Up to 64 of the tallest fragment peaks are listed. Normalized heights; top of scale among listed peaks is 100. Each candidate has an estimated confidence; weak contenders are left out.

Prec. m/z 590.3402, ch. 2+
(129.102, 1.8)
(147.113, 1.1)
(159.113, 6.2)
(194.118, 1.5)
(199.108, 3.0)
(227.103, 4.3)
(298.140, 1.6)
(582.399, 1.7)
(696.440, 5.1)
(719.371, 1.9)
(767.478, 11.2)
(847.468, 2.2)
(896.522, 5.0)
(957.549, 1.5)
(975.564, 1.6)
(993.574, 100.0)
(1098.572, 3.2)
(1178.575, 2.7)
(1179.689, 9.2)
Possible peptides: {"SVPEAGGPPIKK": "99%"}
Modifications: none | Elemental formula: C53H90N14O16 | Calculated monoisotopic mass: 1178.6659 Da | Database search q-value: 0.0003 | Source protein: BPTF-associated chromatin complex component 1 (BACC1, Q8IXM2) | Residues: 122-133 | Measured neutral mass: 1178.666 Da
What each peak is:
(129.102, 1.8) (y1-H2O)
(147.113, 1.1) (y1)
(159.113, 6.2) (a2)
(194.118, 1.5) (n/a)
(199.108, 3.0) (PE-CO internal)
(227.103, 4.3) (PE internal)
(298.140, 1.6) (PEA internal)
(582.399, 1.7) (y5)
(696.440, 5.1) (y7)
(719.371, 1.9) (n/a)
(767.478, 11.2) (y8)
(847.468, 2.2) (n/a)
(896.522, 5.0) (y9)
(957.549, 1.5) (n/a)
(975.564, 1.6) (y10-H2O)
(993.574, 100.0) (y10)
(1098.572, 3.2) (n/a)
(1178.575, 2.7) (n/a)
(1179.689, 9.2) (n/a)

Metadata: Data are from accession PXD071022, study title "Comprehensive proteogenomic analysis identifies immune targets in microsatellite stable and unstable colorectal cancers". Sample organism: Homo sapiens. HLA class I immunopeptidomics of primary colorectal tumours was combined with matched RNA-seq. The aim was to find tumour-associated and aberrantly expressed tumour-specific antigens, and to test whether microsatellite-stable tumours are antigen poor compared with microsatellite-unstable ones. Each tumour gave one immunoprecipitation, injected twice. The sample: material: primary tumor tissue (colon); clinical group: colorectal adenocarcinoma; extract: HLA class I peptides (W6/32 immunoprecipitation). The peptides were measured without protease digestion. The mass spectrometer used for acquisition was Orbitrap Ascend.